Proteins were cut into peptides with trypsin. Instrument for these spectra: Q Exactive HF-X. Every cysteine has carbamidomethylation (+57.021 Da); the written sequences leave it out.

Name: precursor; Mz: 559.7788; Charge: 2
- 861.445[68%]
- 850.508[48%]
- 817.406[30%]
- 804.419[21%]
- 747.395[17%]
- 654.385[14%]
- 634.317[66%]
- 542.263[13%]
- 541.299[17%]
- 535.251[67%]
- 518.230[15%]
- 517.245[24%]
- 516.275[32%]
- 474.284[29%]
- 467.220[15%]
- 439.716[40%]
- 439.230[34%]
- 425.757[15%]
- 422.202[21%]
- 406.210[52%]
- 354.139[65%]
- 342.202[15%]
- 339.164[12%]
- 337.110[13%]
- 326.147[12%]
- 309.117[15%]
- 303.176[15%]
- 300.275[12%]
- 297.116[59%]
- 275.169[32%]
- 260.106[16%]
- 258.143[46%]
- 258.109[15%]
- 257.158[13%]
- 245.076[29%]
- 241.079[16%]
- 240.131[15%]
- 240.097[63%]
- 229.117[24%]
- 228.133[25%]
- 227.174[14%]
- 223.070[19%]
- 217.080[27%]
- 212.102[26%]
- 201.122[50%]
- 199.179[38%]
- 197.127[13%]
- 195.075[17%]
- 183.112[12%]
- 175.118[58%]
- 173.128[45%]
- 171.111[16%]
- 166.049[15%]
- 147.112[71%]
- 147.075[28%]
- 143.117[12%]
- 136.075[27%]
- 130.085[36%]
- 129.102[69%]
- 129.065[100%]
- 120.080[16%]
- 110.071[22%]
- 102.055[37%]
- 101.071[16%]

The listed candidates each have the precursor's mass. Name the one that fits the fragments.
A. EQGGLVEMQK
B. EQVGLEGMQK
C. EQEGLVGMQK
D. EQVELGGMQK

Candidate A, EQGGLVEMQK. Compare the matched b and y ions: 9 for A, 5 for B, 5 for C and 5 for D.

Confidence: secure, 99%
Annotated peaks:
m/z 101.071: Imm-Q
m/z 102.055: a1
m/z 129.102: y1-H2O
m/z 130.085: y1-NH3
m/z 143.117: int(GL-CO)
m/z 147.112: y1
m/z 171.111: int(GL)
m/z 201.122: int(VE-CO)
m/z 228.133: int(GGL)
m/z 229.117: int(VE)
m/z 240.097: b2-H2O
m/z 241.079: b2-NH3
m/z 257.158: y2-H2O
m/z 258.109: b2
m/z 258.143: y2-NH3
m/z 260.106: int(MQ)
m/z 275.169: y2
m/z 297.116: b3-H2O
m/z 342.202: int(LVE)
m/z 354.139: b4-H2O
m/z 406.210: y3
m/z 467.220: b5-H2O
m/z 517.245: y4-H2O
m/z 518.230: y4-NH3
m/z 535.251: y4
m/z 634.317: y5
m/z 747.395: y6
m/z 804.419: y7
m/z 861.445: y8